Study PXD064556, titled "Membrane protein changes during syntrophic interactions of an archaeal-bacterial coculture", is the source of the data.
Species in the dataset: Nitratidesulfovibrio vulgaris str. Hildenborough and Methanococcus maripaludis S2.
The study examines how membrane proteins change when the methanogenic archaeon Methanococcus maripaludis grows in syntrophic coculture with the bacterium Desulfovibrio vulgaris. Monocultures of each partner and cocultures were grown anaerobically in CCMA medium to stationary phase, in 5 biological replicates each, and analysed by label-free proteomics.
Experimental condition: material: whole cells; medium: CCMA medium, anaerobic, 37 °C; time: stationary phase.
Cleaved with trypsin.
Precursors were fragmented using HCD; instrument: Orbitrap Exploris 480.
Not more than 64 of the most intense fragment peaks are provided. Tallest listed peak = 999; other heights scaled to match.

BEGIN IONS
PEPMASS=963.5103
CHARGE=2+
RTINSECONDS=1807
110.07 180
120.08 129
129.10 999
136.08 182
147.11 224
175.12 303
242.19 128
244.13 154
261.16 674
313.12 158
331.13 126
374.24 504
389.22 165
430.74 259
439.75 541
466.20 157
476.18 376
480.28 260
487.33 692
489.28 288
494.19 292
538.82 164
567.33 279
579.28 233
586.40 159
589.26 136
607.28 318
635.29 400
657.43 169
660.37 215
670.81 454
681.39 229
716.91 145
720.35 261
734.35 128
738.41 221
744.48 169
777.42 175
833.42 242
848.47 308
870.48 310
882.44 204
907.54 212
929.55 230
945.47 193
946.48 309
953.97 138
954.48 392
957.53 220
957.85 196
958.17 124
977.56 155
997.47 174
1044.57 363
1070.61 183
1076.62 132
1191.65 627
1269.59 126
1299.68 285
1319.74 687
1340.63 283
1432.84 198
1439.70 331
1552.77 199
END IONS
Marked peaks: imm(F) 120.08 | y1-H2O 129.10 | imm(Y) 136.08 | y1 147.11 | int. IK 242.19 | y2-NH3 244.13 | y2 261.16 | b4-H2O 313.12 | b4 331.13 | y3 374.24 | a5 466.20 | b5-H2O 476.18 | y4 487.33 | b5 494.19 | y5 586.40 | b6-H2O 589.26 | b6 607.28 | b12++ 635.29 | y6 657.43 | y12++ 660.37 | b13++ 670.81 | y13++ 716.91 | b14++ 720.35 | b16++ 833.42 | y16++ 870.48 | b8 882.44 | y9 929.55 | b9 997.47 | y10 1044.57 | y11 1191.65 | b12 1269.59 | y12 1319.74 | b13 1340.63 | y13 1432.84 | b14 1439.70 | b15 1552.77
Putative IDs:
1. ADGSYIKFDSNAAVLLNK | 0.99
Calculated monoisotopic mass: 1924.9894 Da | Mass error: +8.6 ppm | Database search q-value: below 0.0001 | From protein: Large ribosomal subunit protein uL14 (rplN, Q72CH0) | Organism: Nitratidesulfovibrio vulgaris | Precursor neutral mass: 1925.006 Da | Stretches of unproven order: A1-D2, G3-S4, S10-A12